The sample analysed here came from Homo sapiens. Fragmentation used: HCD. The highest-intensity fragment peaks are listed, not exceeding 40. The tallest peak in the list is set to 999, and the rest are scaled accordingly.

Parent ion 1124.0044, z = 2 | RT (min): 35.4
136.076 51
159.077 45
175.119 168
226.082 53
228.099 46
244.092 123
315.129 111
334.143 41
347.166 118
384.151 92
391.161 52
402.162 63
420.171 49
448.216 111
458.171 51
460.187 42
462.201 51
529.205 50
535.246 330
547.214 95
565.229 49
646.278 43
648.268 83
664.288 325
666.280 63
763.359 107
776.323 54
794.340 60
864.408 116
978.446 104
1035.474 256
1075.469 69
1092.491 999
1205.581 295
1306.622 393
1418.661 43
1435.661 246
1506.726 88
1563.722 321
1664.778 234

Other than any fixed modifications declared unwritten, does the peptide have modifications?
No, none.

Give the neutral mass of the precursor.
Evaluating 2 × (m/z − 1.00728) gives 2245.994 Da.

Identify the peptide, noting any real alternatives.
SSSASYTGAETLGGNTVESTGDR (99%)

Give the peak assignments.
175.119 (y1), 347.166 (y3), 448.216 (y4), 535.246 (y5), 664.288 (y6), 763.359 (y7), 864.408 (y8), 978.446 (y9), 1035.474 (y10), 1092.491 (y11), 1205.581 (y12), 1306.622 (y13), 1435.661 (y14), 1563.722 (y16), 1664.778 (y17), 420.171 (b5), 646.278 (y6-H2O), 1075.469 (y11-NH3), 244.092 (b3-H2O), 315.129 (b4-H2O), 402.162 (b5-H2O), 565.229 (b6-H2O), 666.280 (b7-H2O), 794.340 (b9-H2O), 159.077 (int. SA), 136.076 (imm Y)

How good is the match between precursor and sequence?
m/z calculated: 1124.0040. Resulting error: +0.3 ppm.

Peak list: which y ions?
y1, y3, y4, y5, y6, y7, y8, y9, y10, y11, y12, y13, y14, y16 and y17.

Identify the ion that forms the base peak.
The peak at m/z 1092.491 is the ion y11, which here means the last 11 residues (GGNTVESTGDR), charge 1+.